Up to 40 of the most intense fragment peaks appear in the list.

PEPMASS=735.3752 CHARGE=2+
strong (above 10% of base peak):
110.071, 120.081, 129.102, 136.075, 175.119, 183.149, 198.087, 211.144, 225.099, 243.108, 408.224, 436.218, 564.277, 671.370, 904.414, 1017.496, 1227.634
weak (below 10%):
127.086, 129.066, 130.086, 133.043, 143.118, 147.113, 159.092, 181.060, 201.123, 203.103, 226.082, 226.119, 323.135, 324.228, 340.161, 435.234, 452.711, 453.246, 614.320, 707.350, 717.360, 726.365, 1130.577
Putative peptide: QNPLLPQDPYER (confidence 0.50); alternatively QNPILPQDPYER (confidence 0.50)
Peak annotations (best match): 136.08 (imm(Y)) | 175.12 (y1) | 183.15 (int. PL-CO) | 211.14 (int. PL) | 225.10 (b2-H2O) | 226.08 (b2-NH3) | 226.12 (int. PQ) | 243.11 (b2) | 323.14 (b3-NH3) | 324.23 (int. PLL) | 340.16 (b3) | 435.23 (b4-H2O) | 436.22 (b4-NH3) | 452.71 (y7++) | 453.25 (b4) | 564.28 (y4) | 614.32 (y10++) | 726.37 (parent-H2O++) | 904.41 (y7) | 1017.50 (y8) | 1130.58 (y9) | 1227.63 (y10)

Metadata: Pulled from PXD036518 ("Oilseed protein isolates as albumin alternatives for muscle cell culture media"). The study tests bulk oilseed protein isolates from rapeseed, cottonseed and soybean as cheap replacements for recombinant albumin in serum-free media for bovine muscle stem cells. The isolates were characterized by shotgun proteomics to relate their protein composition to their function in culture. The sample: organism: Brassica napus; material: rapeseed protein isolate; extract: alkaline extraction, acid precipitation, soluble at pH 7.2, ultrafiltration 3 kDa. Protease used: trypsin. Spectra from Orbitrap Exploris 480, fragmentation method HCD.